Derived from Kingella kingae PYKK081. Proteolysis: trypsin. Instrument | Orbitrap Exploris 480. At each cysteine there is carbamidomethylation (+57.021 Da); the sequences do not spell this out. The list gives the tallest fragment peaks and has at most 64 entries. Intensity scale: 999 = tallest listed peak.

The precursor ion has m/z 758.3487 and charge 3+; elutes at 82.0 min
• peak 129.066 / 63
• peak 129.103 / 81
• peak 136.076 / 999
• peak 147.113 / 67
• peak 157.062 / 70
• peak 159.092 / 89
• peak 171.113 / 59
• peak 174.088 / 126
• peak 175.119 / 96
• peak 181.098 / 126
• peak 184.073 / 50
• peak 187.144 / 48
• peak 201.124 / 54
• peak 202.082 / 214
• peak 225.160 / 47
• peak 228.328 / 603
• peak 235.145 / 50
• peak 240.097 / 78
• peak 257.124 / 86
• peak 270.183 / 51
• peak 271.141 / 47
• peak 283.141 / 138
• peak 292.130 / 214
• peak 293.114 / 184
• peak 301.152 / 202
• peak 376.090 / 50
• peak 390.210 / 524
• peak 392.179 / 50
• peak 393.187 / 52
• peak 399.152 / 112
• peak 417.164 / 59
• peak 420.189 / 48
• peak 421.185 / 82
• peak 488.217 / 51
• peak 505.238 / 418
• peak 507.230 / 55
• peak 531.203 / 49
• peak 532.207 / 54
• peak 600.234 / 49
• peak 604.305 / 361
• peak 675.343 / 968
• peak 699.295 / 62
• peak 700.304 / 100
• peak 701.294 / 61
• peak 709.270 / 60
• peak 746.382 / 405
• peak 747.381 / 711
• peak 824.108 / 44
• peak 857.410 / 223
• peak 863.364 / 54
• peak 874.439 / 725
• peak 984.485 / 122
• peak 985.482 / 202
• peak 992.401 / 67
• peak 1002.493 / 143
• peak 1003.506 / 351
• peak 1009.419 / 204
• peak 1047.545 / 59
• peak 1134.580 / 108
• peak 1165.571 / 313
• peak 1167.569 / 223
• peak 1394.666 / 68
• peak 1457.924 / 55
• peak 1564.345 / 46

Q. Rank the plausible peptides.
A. NSVDDSVYEVYQQAAVDSQR, 99%

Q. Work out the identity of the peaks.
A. y(1) at 175.119, y(3) at 390.210, y(4) at 505.238, y(5) at 604.305, y(6) at 675.343, y(7) at 746.382, y(8) at 874.439, y(9) at 1002.493, y(10) at 1165.571, b(2) at 202.082, b(3) at 301.152, b(5) at 531.203, b(9) at 1009.419, y(4)-NH3 at 488.217, y(8)-NH3 at 857.410, y(9)-H2O at 984.485, y(9)-NH3 at 985.482, b(2)-H2O at 184.073, b(3)-H2O at 283.141, b(4)-NH3 at 399.152, b(6)-H2O at 600.234, b(7)-H2O at 699.295, a(2) at 174.088, internal-AV at 171.113, internal-QQ at 257.124, internal-QAA at 271.141, internal-YQ at 292.130, internal-YE at 293.114, internal-SVDD at 417.164, internal-YQQ at 420.189, imm(Y) at 136.076